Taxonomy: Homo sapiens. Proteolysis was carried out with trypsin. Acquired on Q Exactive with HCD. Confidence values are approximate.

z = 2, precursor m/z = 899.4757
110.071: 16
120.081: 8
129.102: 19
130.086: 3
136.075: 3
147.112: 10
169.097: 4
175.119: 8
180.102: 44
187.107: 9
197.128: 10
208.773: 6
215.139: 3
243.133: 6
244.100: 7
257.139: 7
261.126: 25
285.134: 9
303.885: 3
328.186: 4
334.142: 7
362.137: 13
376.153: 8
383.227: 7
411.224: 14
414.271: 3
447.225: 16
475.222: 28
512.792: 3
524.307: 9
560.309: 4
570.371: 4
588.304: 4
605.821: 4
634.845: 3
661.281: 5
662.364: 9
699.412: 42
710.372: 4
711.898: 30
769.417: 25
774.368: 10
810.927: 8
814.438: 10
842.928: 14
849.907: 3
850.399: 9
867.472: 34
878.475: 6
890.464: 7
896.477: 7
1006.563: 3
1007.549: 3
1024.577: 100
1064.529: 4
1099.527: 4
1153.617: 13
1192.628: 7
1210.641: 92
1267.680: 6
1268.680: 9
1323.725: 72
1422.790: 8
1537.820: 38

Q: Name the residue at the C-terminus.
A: K = lysine.

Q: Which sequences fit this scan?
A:
1. IM(ox)N(deam)VIGEPIDERGPIK (confident, 99%)

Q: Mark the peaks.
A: 147.112 is y1; 414.271 is y4; 570.371 is y5; 699.412 is y6; 814.438 is y7; 1024.577 is y9; 512.792 is y9^2; 1153.617 is y10; 1210.641 is y11; 605.821 is y11^2; 1323.725 is y12; 662.364 is y12^2; 1422.790 is y13; 711.898 is y13^2; 1537.820 is y14; 769.417 is y14^2; 842.928 is y15^2; 261.126 is b2; 376.153 is b3; 475.222 is b4; 588.304 is b5; 774.368 is b7; 1099.527 is b10; 129.102 is y1-18; 130.086 is y1-17; 1006.563 is y9-18; 1007.549 is y9-17; 1192.628 is y11-18; 810.927 is y15-64^2; 197.128 is b2-64; 411.224 is b4-64; 524.307 is b5-64; 710.372 is b7-64; 447.225 is a4; 560.309 is a5; 867.472 is precursor-64^2; 890.464 is precursor-18^2; 328.186 is int N(deam)VI; 362.137 is int M(ox)N(deam)V

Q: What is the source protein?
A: ATP synthase F(1) complex subunit beta, mitochondrial (ATP5F1B, P06576), residues 144 to 159.

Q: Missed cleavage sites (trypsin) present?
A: Yes, 1: after R12.

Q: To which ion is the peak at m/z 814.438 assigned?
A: The identity of the m/z 814.438 peak is y7: the last 7 residues (DERGPIK), charge 1+.